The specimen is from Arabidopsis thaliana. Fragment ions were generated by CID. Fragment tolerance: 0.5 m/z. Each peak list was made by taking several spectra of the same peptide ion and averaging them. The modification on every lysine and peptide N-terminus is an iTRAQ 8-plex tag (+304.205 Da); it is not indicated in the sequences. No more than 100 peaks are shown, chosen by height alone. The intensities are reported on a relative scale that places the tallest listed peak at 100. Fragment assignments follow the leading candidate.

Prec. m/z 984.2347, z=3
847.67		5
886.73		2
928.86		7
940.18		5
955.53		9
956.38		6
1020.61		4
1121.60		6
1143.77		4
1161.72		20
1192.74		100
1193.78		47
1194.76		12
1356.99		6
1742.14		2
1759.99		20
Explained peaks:
1192.74: y8
847.67: b5
1161.72: b8
928.86: b15++
1020.61: b17++
1143.77: b8-H2O
1742.14: b14-NH3
1193.78: y8 13C
Likeliest peptide: ALINMISNPVNSTVPIAAEIFK [60%]